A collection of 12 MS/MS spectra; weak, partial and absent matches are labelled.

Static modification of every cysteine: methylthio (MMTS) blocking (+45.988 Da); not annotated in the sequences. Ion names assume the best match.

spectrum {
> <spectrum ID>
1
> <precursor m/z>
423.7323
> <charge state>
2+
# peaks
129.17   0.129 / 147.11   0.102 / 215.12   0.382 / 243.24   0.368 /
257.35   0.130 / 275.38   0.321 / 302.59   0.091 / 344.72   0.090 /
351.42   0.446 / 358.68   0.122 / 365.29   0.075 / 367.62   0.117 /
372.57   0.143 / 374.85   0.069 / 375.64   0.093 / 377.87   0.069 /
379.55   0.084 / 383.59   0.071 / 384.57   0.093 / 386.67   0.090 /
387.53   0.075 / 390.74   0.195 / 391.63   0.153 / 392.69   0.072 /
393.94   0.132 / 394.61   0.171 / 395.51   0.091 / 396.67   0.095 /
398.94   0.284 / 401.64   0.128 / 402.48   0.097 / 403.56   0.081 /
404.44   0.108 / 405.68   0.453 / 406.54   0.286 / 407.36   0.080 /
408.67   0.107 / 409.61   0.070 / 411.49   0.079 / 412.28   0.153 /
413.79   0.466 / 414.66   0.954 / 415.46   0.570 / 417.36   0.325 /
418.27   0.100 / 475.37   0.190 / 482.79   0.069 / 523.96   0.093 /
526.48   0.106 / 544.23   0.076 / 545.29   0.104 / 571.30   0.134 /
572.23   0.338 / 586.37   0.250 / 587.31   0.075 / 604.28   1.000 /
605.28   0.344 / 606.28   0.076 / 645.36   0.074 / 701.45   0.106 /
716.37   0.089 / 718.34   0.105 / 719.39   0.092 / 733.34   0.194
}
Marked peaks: y1 at 147.11, y2 at 275.38, y3 at 404.44, y4 at 475.37, y5 at 604.28, y6 at 733.34, b2 at 243.24, b5 at 572.23, y1-H2O at 129.17, y2-H2O at 257.35, y5-H2O at 586.37, a2 at 215.12, parent-H2O^2 at 414.66, y5 isotope at 605.28
Potential peptides:
1) LEEAEKK | 0.90
Modifications: none; Matched intensity: 40%; Bond coverage: 6 of 6

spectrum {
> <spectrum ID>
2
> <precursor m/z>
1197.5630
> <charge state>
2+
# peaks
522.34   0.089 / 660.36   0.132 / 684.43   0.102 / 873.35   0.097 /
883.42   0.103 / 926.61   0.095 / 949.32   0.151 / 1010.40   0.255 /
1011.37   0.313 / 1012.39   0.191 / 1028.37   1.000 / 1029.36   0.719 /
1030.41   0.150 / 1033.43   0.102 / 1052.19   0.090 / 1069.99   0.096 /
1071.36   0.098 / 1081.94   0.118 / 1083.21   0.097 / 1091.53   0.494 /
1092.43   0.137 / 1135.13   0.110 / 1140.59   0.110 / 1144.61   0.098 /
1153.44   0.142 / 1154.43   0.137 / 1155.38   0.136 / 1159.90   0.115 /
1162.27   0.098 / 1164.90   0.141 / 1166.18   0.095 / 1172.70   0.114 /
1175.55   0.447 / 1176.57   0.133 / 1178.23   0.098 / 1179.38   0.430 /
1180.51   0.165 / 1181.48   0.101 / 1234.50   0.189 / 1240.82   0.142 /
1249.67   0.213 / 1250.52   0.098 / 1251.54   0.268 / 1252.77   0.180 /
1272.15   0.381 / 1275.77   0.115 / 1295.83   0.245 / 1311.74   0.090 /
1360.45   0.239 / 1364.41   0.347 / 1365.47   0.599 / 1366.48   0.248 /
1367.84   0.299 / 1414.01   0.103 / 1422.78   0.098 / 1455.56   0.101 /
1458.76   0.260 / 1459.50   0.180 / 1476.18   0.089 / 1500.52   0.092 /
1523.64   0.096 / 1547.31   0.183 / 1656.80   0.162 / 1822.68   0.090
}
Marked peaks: no ion series assigned
Potential peptides: unknown

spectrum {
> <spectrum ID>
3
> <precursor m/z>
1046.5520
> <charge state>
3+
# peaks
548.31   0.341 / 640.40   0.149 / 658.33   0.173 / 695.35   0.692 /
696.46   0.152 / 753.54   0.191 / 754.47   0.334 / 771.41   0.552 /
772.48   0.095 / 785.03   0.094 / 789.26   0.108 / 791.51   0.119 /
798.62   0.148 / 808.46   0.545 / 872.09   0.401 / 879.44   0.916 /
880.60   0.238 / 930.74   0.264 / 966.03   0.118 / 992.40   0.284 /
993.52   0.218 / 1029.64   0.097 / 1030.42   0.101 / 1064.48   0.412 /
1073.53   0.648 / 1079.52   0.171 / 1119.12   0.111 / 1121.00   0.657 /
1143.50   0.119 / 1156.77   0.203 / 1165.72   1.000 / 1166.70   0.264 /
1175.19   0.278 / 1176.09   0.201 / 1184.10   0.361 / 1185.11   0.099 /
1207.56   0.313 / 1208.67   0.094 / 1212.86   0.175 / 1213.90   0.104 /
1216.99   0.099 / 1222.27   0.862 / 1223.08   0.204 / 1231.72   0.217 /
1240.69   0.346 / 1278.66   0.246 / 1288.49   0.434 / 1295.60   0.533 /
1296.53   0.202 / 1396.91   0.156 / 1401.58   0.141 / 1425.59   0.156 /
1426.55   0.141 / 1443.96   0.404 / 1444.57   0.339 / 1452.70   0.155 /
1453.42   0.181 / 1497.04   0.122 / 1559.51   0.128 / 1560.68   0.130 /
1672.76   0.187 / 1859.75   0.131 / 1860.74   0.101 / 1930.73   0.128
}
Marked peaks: no ion series assigned
Potential peptides: unknown

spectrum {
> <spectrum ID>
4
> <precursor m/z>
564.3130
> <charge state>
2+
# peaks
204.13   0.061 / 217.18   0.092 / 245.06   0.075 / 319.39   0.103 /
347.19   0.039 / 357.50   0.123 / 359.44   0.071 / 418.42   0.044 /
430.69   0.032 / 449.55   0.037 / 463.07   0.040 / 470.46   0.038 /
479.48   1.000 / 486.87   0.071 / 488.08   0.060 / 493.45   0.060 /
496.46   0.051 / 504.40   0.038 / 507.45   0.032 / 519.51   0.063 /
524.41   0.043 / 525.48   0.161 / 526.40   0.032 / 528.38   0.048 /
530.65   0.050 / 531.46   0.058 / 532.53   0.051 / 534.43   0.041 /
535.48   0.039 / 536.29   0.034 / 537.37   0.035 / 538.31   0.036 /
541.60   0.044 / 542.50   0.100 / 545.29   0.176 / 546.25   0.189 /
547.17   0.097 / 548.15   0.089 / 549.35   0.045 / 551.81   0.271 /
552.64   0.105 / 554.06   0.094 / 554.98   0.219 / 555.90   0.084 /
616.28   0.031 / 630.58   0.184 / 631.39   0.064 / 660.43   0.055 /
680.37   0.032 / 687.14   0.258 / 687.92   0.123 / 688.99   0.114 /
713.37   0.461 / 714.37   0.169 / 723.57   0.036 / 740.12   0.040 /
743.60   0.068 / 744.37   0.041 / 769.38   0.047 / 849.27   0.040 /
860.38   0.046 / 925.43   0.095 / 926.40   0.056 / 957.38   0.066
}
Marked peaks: y5 at 616.28, y6 at 713.37, y6^2 at 357.50, y7 at 860.38, y8 at 957.38, y8^2 at 479.48, b7 at 769.38, y2-NH3 at 245.06, y6 isotope at 714.37
Potential peptides:
1) GLPFPKEPSR | 0.95
Modifications: none; Matched intensity: 32%; Bond coverage: 5 of 9; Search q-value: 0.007; Species: Bemisia tabaci

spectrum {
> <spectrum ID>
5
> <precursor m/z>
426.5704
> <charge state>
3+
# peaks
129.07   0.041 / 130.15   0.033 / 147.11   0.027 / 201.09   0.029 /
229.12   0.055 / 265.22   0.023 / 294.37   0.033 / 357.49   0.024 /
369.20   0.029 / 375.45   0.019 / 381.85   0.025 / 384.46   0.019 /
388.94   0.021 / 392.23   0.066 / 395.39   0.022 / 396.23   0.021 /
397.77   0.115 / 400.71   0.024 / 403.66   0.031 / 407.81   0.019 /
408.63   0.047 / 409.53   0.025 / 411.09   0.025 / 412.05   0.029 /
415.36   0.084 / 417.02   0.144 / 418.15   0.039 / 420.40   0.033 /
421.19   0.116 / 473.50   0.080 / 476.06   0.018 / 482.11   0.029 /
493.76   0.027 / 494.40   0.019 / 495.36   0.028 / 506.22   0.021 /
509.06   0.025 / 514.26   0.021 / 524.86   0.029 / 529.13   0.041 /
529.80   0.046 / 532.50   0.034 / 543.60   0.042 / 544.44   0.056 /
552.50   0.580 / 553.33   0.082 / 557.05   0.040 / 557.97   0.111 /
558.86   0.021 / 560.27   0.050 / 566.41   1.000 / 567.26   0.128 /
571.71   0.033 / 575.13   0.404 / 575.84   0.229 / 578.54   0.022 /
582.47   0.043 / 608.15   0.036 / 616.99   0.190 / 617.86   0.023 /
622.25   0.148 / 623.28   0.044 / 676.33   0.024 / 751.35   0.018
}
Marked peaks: no ion series assigned
Potential peptides: none found

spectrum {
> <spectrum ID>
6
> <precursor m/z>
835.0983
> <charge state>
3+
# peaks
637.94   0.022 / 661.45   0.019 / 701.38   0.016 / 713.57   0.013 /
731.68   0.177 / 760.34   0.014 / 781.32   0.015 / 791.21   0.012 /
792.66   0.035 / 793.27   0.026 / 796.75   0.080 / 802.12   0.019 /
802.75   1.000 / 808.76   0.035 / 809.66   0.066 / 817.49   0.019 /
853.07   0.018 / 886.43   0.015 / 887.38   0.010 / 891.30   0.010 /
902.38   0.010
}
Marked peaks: no ion series assigned
Potential peptides: no peptide assigned

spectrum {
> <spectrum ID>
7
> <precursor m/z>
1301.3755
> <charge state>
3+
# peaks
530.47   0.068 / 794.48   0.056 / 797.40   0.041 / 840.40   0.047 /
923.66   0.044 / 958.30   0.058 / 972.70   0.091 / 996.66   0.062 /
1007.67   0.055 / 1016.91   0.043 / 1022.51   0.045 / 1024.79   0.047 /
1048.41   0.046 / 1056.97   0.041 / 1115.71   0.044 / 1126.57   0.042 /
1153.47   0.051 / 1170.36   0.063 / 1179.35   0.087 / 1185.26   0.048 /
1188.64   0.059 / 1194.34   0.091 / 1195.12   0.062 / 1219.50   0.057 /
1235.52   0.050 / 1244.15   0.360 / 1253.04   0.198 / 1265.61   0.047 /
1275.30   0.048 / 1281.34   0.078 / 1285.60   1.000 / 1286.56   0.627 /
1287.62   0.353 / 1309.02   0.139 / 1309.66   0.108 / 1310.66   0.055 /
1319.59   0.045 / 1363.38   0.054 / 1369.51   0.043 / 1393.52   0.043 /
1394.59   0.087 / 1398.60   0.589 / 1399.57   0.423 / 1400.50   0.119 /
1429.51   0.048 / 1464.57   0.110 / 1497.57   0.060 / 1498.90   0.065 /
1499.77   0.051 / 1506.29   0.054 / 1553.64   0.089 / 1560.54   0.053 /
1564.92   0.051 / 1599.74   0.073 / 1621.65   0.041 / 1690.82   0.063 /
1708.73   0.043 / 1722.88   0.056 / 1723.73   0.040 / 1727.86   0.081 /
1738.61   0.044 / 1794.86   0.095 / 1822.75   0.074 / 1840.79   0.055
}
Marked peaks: y9 at 958.30, y11 at 1188.64, y12 at 1285.60, y13 at 1398.60, y14 at 1497.57, y16 at 1727.86, y17 at 1840.79, y22^2 at 1219.50, y28^2 at 1553.64, y31^2 at 1722.88, b8 at 797.40, b14 at 1464.57, b23^2 at 1253.04, b24^2 at 1309.02, b33^2 at 1794.86, b22-H2O^2 at 1194.34, b23-NH3^2 or b23-H2O^2 at 1244.15, y12 isotope at 1286.56, y13 isotope at 1399.57
Potential peptides:
1) APSTTPLEPLKDLTPMQQLLETVLPETANFVVLPAK | 0.90
Modifications: none; Matched intensity: 59%; Bond coverage: 11 of 35; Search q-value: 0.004; Species: Bemisia tabaci

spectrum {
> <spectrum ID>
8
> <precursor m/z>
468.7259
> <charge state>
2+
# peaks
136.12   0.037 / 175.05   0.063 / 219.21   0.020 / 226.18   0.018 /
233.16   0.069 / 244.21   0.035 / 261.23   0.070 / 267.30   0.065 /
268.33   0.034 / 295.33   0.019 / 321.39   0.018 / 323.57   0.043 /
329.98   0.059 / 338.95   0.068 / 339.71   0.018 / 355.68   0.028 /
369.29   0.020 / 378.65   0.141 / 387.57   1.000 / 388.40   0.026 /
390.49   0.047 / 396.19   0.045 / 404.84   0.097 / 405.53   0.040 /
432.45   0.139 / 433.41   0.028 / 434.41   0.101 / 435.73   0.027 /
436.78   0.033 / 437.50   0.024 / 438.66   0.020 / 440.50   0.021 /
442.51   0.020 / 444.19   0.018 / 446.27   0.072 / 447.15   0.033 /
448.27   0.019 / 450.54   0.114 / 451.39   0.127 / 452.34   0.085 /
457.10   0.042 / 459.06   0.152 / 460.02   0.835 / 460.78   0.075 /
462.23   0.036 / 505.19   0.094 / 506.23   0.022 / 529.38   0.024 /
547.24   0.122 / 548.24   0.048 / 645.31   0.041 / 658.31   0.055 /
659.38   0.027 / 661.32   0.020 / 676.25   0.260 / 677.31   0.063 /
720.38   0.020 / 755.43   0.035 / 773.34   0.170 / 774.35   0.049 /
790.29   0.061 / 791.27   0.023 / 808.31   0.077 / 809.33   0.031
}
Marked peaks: y4 at 547.24, y5 at 676.25, y6 at 773.34, y6^2 at 387.57, b2 at 261.23, b4 at 505.19, b5 at 661.32, b6 at 790.29, y5-H2O at 658.31, y6-H2O at 755.43, a2 at 233.16, parent-H2O^2 at 460.02, b4 isotope at 506.23, y4 isotope at 548.24, y5-H2O isotope at 659.38, y5 isotope at 677.31, y6 isotope at 774.35, b6 isotope at 791.27
Potential peptides:
1) YPEDREK | 0.90
Modifications: none; Matched intensity: 57%; Bond coverage: 6 of 6; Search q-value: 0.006; Species: Bemisia tabaci

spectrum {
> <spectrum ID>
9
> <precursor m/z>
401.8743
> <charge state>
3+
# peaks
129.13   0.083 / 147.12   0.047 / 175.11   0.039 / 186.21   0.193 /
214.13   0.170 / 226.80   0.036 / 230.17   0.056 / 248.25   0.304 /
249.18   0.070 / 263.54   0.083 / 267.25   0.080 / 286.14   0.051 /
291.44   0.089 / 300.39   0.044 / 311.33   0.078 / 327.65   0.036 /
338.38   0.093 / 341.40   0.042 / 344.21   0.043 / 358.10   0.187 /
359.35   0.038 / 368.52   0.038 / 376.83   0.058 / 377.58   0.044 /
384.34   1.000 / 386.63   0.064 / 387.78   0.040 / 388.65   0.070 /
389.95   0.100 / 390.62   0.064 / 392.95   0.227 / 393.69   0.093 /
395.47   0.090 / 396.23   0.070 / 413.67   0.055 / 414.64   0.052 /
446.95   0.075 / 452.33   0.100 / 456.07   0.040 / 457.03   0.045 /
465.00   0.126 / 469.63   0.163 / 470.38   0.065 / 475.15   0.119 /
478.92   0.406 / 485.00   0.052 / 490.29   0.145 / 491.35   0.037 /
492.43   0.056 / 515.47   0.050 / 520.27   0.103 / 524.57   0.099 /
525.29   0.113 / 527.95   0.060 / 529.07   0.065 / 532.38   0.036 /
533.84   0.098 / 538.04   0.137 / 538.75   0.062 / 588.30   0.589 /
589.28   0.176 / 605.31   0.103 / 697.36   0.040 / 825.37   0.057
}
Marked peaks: y1 at 147.12, y2 at 248.25, y4 at 490.29, y5 at 605.31, y6^2 at 376.83, y9^2 at 533.84, b2 at 267.25, b4 at 452.33, b5^2 at 300.39, b6^2 at 358.10, b8^2 at 478.92, y1-H2O at 129.13, y2-H2O at 230.17, y5-NH3 at 588.30, b5-H2O^2 at 291.44, b9-H2O^2 at 520.27, y8^2 or b8-H2O^2 at 469.63, y4 isotope at 491.35, y5-NH3 isotope at 589.28
Potential peptides:
1) HEGKFDLETK | 0.90
Modifications: none; Matched intensity: 40%; Bond coverage: 7 of 9; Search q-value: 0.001; Species: Bemisia tabaci

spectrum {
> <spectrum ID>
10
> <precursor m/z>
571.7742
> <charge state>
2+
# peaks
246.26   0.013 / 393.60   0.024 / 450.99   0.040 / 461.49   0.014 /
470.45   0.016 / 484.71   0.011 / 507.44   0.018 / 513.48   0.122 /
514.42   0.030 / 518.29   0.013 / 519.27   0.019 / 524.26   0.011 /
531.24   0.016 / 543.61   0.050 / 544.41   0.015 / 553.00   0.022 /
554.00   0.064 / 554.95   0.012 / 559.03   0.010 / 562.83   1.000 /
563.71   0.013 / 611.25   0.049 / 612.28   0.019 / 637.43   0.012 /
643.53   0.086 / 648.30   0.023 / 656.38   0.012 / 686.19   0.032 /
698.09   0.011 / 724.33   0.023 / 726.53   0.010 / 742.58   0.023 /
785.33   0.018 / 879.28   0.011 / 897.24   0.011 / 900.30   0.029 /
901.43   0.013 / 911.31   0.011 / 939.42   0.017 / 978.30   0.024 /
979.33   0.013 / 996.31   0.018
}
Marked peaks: y5 at 648.30, y7 at 900.30, b8-H2O at 978.30, parent-H2O^2 at 562.83, y7 isotope at 901.43, b8-H2O isotope at 979.33
Potential peptides:
1) EIDHESWVK | 0.90
Modifications: none; Matched intensity: 55%; Bond coverage: 2 of 8; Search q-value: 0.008; Species: Bemisia tabaci

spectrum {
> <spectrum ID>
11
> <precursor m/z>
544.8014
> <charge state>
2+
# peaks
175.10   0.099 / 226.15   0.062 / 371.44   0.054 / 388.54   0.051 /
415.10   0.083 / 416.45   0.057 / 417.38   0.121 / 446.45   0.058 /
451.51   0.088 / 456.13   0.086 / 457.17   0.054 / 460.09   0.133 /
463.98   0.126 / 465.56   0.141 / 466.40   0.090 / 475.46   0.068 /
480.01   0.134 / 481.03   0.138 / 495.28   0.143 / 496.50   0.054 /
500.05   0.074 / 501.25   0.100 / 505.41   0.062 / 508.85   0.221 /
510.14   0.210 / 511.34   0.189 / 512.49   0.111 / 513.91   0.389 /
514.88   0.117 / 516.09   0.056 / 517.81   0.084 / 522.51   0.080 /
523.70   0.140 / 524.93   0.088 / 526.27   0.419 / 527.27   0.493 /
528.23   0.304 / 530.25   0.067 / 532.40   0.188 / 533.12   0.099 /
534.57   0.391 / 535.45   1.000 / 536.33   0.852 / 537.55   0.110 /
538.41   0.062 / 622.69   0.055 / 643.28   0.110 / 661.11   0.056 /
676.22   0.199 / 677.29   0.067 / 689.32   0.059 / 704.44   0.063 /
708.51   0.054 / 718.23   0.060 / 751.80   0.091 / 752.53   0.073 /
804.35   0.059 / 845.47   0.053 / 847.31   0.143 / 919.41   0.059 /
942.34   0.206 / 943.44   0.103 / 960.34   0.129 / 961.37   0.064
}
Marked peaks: y4 at 446.45, y6 at 689.32, y8^2 at 460.09, y9^2 at 495.28, b6 at 643.28, b8 at 845.47, b9 at 942.34, y2-H2O at 226.15, parent-H2O^2 at 535.45, b9 isotope at 943.44
Potential peptides:
1) VATKQDTTPK | 0.75

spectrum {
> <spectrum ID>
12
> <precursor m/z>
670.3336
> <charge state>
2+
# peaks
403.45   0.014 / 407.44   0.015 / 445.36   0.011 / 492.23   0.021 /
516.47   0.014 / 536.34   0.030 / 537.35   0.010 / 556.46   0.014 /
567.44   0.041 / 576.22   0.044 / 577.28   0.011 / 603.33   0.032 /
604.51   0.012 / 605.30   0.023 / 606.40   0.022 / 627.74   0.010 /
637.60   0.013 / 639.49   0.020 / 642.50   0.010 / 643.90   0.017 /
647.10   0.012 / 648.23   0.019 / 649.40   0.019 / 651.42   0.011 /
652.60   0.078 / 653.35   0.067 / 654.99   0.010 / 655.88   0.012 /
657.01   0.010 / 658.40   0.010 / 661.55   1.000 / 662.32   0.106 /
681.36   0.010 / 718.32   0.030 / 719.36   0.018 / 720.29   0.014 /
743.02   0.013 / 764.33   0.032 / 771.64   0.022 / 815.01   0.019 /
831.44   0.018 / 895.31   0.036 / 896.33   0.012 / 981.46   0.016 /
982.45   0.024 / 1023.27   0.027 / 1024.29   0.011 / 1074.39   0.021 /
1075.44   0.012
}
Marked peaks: y5 at 603.33, y6 at 718.32, y9 at 1074.39, b4-NH3 at 492.23, b5-NH3 at 605.30, parent-H2O^2 at 661.55, y5 isotope at 604.51, y9 isotope at 1075.44
Potential peptides:
1) QHNEIDSIVER | 0.95
Modifications: none; Matched intensity: 56%; Bond coverage: 3 of 10; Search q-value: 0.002; Species: Bemisia tabaci

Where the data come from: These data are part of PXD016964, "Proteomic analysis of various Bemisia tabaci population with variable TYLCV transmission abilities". The biological source of the sample is Bemisia tabaci. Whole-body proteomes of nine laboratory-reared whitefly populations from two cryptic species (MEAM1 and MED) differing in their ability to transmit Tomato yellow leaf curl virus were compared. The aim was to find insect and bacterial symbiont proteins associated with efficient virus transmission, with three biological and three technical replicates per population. The sample: material: whole adult insects; medium: cotton seedlings. enzyme=trypsin. Source instrument: LTQ Orbitrap Velos. MS2 resolution: low (0.5 m/z tolerance).